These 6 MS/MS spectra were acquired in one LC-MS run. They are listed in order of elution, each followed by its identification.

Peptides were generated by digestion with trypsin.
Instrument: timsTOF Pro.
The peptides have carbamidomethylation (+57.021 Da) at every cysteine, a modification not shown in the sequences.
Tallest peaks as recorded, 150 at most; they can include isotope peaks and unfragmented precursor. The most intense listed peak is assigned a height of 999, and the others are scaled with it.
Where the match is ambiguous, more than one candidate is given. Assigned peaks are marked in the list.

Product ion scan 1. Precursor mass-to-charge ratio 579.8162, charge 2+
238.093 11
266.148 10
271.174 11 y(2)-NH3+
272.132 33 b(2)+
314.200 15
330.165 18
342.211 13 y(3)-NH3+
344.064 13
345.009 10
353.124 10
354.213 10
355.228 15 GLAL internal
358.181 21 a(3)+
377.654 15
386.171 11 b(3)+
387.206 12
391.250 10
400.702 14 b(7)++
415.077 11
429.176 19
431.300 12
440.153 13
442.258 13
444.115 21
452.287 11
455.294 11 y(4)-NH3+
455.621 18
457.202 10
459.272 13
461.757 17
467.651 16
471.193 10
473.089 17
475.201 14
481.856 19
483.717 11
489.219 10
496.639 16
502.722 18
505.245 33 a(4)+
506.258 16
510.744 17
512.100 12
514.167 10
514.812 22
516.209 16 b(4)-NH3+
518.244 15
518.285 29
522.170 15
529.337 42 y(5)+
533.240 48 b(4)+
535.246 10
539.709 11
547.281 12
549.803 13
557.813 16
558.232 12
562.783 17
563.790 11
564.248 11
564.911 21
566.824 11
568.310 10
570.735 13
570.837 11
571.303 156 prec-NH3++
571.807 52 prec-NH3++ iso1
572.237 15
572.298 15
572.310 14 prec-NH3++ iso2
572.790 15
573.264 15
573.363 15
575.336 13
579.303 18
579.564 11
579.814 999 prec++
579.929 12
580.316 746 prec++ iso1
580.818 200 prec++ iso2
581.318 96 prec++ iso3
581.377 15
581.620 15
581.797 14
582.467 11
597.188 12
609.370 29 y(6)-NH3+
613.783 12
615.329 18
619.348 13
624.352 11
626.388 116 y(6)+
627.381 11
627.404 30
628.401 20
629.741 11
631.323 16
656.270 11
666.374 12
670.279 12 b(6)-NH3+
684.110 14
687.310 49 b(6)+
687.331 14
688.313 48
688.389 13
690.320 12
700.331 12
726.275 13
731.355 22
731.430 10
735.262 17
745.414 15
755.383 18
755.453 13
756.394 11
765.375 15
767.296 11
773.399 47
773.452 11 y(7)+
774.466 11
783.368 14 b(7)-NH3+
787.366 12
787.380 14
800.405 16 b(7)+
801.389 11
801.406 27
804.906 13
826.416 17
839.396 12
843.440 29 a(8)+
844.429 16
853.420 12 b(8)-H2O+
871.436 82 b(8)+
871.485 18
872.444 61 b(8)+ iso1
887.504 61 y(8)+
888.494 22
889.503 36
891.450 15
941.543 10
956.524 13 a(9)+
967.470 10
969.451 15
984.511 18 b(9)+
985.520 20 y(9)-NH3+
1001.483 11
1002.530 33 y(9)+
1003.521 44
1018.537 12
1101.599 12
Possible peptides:
  RDNFPGLALR | 0.99
Modifications: none
Precursor mass error: -10.9 ppm
Precursor neutral mass: 1157.618 Da

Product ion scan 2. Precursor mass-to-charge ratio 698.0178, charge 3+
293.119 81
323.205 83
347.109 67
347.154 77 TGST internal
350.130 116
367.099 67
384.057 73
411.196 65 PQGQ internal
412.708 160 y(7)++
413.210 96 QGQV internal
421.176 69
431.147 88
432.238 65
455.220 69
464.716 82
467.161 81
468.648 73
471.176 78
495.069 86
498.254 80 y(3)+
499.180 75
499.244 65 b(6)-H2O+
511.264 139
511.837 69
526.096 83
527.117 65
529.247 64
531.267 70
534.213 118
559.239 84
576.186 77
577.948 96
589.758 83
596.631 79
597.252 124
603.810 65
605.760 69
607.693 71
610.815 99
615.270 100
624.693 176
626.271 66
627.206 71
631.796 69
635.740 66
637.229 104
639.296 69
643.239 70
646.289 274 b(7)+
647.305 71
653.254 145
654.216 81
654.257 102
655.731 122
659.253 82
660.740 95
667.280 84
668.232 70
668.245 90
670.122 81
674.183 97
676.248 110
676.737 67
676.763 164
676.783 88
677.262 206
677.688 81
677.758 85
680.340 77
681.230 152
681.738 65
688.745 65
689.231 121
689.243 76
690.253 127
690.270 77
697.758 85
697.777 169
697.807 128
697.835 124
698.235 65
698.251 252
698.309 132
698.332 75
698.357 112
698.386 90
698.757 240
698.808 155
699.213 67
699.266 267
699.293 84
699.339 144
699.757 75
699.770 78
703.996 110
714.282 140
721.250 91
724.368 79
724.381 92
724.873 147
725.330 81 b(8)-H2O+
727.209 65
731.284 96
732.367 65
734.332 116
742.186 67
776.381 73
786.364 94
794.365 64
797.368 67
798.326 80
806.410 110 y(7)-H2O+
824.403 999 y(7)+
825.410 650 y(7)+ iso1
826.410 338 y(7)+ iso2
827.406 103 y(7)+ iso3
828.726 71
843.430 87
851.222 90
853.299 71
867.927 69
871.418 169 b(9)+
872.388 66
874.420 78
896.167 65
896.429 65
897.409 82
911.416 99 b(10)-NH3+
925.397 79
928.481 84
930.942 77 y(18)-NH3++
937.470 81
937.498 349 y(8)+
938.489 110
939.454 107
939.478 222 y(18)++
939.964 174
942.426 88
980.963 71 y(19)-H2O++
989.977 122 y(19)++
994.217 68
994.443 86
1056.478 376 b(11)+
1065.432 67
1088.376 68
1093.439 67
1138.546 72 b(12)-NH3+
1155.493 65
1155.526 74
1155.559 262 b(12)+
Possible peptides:
  LTGSTGEPQGQVLPTGAWHR | 0.90
Modifications: none
Precursor mass error: -8.7 ppm
Precursor neutral mass: 2091.032 Da

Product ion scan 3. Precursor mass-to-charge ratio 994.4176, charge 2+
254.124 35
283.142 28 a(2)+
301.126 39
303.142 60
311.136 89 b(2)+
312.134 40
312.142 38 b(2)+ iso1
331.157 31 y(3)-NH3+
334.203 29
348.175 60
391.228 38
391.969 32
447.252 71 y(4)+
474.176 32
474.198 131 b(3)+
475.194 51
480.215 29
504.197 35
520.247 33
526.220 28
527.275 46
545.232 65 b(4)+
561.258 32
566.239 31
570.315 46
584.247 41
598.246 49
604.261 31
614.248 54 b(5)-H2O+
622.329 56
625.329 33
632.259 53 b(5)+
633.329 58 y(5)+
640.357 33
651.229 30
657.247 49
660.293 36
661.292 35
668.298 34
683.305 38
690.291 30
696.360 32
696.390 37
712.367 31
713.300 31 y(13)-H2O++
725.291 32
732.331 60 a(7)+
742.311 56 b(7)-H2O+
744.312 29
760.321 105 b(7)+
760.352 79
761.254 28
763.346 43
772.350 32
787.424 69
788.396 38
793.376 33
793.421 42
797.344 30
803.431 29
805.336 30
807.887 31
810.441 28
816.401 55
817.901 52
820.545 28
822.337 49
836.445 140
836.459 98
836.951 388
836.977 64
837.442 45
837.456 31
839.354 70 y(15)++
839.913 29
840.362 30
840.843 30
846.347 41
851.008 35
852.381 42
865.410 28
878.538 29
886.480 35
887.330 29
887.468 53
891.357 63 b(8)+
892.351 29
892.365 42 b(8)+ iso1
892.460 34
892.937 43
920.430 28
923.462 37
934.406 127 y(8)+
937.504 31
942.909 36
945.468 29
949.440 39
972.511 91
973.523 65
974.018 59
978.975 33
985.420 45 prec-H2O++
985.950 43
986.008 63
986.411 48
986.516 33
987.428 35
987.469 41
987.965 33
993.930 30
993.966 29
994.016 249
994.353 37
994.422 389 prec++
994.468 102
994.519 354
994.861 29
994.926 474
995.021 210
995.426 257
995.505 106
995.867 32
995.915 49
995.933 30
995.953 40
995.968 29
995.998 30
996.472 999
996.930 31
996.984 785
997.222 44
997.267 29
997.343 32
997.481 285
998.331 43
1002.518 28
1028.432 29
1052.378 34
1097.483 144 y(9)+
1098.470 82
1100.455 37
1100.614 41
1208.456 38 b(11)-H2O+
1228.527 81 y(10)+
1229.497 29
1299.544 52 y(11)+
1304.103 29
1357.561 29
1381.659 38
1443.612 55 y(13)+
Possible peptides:
  FYYASGAMYDGEWVSNK | 0.99
Modifications: none
Precursor mass error: -12.7 ppm
Precursor neutral mass: 1986.821 Da

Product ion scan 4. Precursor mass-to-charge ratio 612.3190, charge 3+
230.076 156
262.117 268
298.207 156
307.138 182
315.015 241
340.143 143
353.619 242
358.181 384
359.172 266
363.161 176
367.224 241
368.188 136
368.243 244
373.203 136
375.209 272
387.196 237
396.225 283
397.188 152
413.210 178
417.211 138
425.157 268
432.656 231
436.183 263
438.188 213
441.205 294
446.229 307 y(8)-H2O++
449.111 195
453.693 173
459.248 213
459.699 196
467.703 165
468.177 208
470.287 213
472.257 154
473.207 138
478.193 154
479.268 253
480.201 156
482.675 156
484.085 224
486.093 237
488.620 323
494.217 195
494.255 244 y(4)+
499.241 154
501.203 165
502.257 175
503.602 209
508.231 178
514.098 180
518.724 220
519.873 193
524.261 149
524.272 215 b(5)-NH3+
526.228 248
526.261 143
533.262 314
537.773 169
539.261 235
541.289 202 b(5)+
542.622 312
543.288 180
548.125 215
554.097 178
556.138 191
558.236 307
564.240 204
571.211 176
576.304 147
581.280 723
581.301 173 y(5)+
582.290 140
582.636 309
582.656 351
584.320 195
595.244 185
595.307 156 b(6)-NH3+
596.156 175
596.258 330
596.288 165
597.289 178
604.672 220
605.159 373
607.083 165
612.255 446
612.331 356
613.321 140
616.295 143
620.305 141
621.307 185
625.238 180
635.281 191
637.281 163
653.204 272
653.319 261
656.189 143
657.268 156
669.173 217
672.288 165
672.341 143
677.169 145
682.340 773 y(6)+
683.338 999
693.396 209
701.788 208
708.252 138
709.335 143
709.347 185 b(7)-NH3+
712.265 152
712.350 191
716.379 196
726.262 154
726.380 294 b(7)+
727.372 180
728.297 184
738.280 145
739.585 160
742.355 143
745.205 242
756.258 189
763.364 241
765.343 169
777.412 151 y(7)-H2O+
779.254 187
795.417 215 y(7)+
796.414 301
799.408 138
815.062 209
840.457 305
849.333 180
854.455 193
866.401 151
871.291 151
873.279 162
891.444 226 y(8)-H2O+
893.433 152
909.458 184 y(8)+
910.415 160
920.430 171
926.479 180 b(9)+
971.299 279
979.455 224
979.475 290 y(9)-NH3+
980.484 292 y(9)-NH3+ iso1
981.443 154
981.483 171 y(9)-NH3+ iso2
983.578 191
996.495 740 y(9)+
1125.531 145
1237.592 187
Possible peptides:
  IAELNANLSNLTSAFEK | 0.99
Modifications: none
Precursor mass error: -6.6 ppm
Precursor neutral mass: 1833.935 Da

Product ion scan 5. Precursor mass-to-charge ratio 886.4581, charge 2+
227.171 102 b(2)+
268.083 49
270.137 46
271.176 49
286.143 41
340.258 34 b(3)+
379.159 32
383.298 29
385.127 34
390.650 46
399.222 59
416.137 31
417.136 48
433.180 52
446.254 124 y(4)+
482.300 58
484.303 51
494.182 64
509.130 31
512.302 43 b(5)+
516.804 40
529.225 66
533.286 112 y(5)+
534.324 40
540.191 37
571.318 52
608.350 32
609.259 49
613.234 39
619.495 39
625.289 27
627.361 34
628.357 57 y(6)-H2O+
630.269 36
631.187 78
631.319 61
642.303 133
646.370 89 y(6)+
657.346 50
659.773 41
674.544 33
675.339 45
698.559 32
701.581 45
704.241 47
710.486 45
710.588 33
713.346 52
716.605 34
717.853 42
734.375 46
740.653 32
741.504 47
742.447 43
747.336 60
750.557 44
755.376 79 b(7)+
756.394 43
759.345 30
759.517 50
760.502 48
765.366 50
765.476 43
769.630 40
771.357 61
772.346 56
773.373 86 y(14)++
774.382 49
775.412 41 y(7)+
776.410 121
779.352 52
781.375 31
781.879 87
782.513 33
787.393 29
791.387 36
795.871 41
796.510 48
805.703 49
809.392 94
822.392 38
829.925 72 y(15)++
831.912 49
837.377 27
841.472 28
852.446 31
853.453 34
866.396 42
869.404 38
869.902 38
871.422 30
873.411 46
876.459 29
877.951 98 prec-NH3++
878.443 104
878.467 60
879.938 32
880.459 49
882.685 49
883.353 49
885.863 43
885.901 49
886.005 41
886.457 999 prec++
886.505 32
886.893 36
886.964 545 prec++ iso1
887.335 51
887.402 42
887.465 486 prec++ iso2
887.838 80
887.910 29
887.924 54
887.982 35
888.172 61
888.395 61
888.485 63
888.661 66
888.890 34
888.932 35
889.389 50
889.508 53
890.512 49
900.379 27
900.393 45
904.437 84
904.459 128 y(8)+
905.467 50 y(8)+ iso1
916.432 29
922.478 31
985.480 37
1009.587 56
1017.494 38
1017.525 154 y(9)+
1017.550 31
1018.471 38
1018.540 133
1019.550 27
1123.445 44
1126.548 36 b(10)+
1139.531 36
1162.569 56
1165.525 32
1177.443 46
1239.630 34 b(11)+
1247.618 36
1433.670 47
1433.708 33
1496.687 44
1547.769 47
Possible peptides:
  LILDGNEIEEISGLEK | 0.99
Modifications: none
Precursor mass error: -13.2 ppm
Precursor neutral mass: 1770.902 Da

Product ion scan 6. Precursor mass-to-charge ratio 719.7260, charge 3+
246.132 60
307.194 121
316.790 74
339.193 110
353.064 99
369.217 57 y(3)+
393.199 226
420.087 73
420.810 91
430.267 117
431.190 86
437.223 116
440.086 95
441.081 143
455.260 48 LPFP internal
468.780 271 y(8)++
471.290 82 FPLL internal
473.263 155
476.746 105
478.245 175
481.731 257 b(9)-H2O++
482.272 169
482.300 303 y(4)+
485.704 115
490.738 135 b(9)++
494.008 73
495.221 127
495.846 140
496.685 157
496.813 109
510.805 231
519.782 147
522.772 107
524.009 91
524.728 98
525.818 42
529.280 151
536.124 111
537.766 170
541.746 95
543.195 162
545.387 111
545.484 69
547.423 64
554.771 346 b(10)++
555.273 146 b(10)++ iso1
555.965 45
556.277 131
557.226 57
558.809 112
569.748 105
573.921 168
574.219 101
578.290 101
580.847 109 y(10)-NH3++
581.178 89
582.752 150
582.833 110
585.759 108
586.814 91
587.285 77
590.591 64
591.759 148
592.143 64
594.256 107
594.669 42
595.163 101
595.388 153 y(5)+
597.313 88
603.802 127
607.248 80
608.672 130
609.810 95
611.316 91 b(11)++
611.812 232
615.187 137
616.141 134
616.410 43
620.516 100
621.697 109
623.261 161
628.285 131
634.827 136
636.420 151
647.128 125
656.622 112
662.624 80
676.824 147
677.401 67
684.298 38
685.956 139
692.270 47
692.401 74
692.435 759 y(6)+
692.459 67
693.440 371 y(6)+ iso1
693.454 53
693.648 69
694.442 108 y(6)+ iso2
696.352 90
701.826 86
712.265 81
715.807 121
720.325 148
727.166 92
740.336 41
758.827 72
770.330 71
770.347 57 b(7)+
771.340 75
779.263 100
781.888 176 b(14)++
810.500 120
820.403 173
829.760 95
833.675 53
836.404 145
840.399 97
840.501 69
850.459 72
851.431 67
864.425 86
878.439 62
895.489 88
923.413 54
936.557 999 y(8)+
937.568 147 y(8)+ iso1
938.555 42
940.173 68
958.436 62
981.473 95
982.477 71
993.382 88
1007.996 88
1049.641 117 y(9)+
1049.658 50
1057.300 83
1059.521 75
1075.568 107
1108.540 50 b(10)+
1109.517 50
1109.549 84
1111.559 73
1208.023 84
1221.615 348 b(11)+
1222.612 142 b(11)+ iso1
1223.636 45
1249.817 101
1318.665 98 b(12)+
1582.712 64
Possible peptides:
  FPVDHSSPLQLPFPLLPPR | 0.90
Modifications: none
Precursor mass error: -10.2 ppm
Precursor neutral mass: 2156.156 Da